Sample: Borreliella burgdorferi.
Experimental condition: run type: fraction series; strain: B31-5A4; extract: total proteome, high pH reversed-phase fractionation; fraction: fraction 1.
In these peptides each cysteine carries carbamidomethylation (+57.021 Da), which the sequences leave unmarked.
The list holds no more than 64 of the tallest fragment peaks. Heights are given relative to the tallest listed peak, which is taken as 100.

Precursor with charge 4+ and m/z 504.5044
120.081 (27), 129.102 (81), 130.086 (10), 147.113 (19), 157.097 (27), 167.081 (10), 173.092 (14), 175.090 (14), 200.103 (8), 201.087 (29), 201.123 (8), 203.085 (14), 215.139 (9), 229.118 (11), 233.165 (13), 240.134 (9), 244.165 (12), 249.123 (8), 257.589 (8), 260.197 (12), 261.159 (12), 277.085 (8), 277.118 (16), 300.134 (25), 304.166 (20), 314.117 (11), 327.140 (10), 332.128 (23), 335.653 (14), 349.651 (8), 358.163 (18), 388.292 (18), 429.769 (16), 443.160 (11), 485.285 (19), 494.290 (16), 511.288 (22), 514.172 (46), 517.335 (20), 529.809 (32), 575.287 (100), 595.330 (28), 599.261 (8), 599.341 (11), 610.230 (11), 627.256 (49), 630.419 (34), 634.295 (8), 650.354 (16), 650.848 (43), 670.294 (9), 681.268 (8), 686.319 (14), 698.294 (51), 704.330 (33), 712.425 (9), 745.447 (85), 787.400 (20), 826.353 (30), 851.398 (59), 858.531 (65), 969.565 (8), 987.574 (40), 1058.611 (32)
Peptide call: NM(+15.99)HDLAQMAEIDLEKIK
Conf.: 0.99
Formula: C85H143N23O29S2
Monoisotopic mass: 2013.9863 Da
Bond coverage: 13 of 16
Measured neutral mass: 2013.988 Da
Annotation: 129.102 y1-H2O | 130.086 y1-NH3 | 147.113 y1 | 173.092 int(AE-CO) | 175.090 int(MA-CO) | 200.103 int(AQ) | 201.087 int(AE) | 201.123 int(DL-CO) | 203.085 int(MA) | 229.118 int(DL) | 257.589 b4++ | 260.197 y2 | 314.117 int(MAE-H2O) | 332.128 int(MAE) | 349.651 b6++ | 358.163 int(EID) | 388.292 y3 | 429.769 y7++ | 485.285 y8-H2O++ | 494.290 y8++ | 514.172 b4 | 517.335 y4 | 529.809 y9++ | 595.330 y10++ | 599.261 a5 | 610.230 b5-NH3 | 627.256 b5 | 630.419 y5 | 634.295 b6-CH4SO | 650.354 y11-H2O++ | 650.848 y11-NH3++ | 670.294 a6 | 681.268 b6-NH3 | 698.294 b6 | 745.447 y6 | 826.353 b7 | 858.531 y7 | 969.565 y8-H2O | 987.574 y8 | 1058.611 y9